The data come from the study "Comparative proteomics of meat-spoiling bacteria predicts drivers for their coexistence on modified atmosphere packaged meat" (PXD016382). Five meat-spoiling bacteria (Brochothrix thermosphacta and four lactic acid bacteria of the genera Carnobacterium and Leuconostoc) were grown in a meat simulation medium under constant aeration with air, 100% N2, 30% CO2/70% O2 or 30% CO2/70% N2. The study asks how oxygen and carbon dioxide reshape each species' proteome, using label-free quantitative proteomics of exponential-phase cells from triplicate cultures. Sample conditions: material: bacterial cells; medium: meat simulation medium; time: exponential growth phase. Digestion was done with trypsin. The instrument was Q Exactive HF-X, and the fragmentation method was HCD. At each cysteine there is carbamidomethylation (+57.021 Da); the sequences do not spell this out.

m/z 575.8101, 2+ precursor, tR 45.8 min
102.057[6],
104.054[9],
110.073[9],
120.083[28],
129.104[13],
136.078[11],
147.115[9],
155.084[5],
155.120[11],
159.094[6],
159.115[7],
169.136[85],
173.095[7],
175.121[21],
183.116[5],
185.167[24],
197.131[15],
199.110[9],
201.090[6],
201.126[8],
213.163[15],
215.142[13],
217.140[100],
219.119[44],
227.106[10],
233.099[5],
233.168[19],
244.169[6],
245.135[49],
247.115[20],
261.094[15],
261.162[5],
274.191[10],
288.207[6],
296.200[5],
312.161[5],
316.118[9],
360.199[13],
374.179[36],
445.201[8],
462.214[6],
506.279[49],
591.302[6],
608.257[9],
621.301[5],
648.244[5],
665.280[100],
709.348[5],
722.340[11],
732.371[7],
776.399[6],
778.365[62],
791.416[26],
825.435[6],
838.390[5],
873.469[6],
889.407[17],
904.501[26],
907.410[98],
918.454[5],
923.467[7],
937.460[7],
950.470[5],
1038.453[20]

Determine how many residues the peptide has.
Residue count: 10.

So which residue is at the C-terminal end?
It is arginine (R).

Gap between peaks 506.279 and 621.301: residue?
The difference is 115.022, which corresponds to aspartate (D), residue mass 115.027.

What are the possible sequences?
{"M(+15.99)VLGLDPAYR": "99%"}

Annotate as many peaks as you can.
  104.05 immonium M
  136.08 immonium Y
  175.12 y1
  183.12 b2-CH4SO
  219.12 a2
  247.12 b2
  296.20 b3-CH4SO
  360.20 b3
  506.28 y4
  621.30 y5
  791.42 y7
  904.50 y8

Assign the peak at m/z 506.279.
What appears at m/z 506.279 is y4, namely the last 4 residues (PAYR), charge 1+.

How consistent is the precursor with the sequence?
m/z (calc) = 575.7999; error = +17.7 ppm.

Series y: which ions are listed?
y1, y4, y5, y7 and y8.

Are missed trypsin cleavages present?
No.